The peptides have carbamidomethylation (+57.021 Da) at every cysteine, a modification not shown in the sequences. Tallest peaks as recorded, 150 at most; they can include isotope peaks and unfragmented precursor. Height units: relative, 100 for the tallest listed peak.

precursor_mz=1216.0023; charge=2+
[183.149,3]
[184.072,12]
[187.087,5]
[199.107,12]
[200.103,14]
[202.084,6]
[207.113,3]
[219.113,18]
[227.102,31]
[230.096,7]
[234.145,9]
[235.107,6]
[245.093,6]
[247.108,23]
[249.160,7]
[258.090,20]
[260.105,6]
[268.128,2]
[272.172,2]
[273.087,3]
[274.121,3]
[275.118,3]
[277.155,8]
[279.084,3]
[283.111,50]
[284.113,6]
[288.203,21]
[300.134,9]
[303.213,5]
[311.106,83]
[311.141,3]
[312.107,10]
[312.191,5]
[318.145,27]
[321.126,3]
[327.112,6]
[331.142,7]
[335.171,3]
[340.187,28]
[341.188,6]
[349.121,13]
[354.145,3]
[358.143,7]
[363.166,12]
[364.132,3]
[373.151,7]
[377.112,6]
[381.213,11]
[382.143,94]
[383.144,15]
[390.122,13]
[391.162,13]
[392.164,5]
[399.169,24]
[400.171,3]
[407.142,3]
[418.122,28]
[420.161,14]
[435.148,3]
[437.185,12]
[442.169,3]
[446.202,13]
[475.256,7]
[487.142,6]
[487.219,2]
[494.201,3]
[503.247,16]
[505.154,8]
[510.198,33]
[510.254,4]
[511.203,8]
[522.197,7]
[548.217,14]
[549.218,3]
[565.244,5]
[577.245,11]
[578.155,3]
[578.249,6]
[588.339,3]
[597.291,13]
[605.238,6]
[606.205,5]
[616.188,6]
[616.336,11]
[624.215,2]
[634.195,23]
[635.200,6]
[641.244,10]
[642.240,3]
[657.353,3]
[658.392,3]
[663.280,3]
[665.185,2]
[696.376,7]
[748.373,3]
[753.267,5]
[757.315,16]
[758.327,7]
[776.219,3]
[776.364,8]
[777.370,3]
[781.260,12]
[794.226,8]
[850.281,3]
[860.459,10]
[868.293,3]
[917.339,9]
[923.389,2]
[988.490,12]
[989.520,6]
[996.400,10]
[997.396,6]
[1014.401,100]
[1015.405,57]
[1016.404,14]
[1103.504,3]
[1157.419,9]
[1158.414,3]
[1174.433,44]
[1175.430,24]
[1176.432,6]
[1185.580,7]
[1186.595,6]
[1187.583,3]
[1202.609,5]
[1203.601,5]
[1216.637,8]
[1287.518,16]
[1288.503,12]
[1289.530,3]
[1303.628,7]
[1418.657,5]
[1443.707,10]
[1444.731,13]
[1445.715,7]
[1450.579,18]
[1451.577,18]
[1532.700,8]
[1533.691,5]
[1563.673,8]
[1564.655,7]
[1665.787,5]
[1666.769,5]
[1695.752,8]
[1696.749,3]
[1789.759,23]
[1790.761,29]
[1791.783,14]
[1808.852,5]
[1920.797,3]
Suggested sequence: M(ox)YAQMPEIYLCPCCSEFSK selected as M+1 (almost certain, 99%)
Molecular formula: C104H156N24O33S5 | Intensity explained: 68% | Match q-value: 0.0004 | From protein: C2 domain-containing protein (LMXM_14_1440, E9APZ2) | Measured neutral mass: 2429.990 Da (M+1 peak) | Order not fixed by the main ion series: M1-Y2, P6-E7, P12-C13, S18-K19
Fragment assignments: 1014.401 is y8; 382.143 is b3; 311.106 is b2; 1015.405 is y8 isotope; 283.111 is a2; 1174.433 is y9; 510.198 is b4; 227.102 is PE internal; 1790.761 is y14 isotope; 418.122 is CPC internal; 340.187 is PEI internal; 318.145 is b3-CH4SO; 1175.430 is y9 isotope; 1789.759 is y14; 247.108 is b2-CH4SO; 634.195 is PCCSE internal; 258.090 is CP internal; 1451.577 is y11 isotope; 1450.579 is y11; 503.247 is PEIY internal; 757.315 is y6; 1287.518 is y10; 383.144 is b3 isotope; 200.103 is AQ internal; 1016.404 is y8 2nd isotope; 597.291 is y5; 446.202 is b4-CH4SO; 199.107 is PE-CO internal; 363.166 is YAQ internal; 437.185 is YLC internal; 781.260 is PCCSEF internal; 616.336 is PEIYL internal; 381.213 is y3; 577.245 is b5-CH4SO; 996.400 is y8-H2O; 641.244 is b5; 312.107 is b2 isotope; 234.145 is y2; 505.154 is PCCS internal; 277.155 is IY internal; 1563.673 is y12; 776.364 is PEIYLC internal; 511.203 is b4 isotope; 358.143 is MPE internal; 230.096 is CP-CO internal; 249.160 is IY-CO internal; 331.142 is AQM internal; 260.105 is QM internal; 235.107 is YA internal; 578.249 is b5-CH4SO isotope; 284.113 is a2 isotope; 1176.432 is y9 2nd isotope; 341.188 is PEI internal isotope; 377.112 is CSE internal; 997.396 is y8-H2O isotope; 635.200 is PCCSE internal isotope; 510.254 is y4; 777.370 is PEIYLC internal isotope; 364.132 is b3-H2O; 354.145 is a3; 207.113 is YA-CO internal; 578.155 is CPCC internal; 274.121 is LC internal; 1920.797 is y15; 624.215 is b5-NH3

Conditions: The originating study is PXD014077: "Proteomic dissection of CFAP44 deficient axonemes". The sample was taken from Leishmania mexicana MHOM/GT/2001/U1103. Sample details: strain: MHOM/GT/2001/U1103 Cas9 T7; material: flagellar skeletons (axonemes) of promastigotes; genotype: parental (Cas9 T7); extract: detergent- and salt-insoluble flagellar skeleton fraction. The protein sample was treated with trypsin for digestion. Fragmentation: HCD; instrument: Q Exactive.